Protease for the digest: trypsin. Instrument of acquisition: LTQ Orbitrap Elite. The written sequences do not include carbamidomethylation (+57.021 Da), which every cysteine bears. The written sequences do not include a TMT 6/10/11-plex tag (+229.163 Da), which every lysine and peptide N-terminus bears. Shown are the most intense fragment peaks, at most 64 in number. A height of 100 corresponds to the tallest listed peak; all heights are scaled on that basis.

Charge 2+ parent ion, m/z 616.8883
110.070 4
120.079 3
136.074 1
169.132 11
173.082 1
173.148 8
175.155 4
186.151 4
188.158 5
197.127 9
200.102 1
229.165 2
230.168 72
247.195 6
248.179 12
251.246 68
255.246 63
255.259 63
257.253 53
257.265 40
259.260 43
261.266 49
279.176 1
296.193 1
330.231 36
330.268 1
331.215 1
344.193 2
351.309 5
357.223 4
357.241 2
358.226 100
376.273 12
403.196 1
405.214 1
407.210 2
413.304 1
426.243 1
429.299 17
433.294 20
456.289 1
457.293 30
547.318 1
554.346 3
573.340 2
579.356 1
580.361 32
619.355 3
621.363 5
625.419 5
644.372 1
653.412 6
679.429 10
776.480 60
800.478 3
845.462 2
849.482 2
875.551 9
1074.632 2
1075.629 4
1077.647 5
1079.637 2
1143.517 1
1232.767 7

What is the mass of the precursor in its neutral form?
1231.762 Da = 2 × (m/z − 1.00728).

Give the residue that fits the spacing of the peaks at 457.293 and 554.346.
The two peaks differ by 97.053; this matches proline (P), residue mass 97.053.

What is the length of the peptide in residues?
It has 7 residues.

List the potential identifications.
QVPVFGK (confidence 0.99)

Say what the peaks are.
120.079 → immonium F
230.168 → cleaved tag
296.193 → int(VPV)
330.231 → a1+
344.193 → int(PVF)
358.226 → b1+
376.273 → y1+
429.299 → a2+
433.294 → y2+
457.293 → b2+
554.346 → b3+
580.361 → y3+
625.419 → a4+
653.412 → b4+
679.429 → y4+
776.480 → y5+
800.478 → b5+
875.551 → y6+
1232.767 → precursor+

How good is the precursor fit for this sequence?
Calculated m/z 616.8920 implies an error of -6.0 ppm.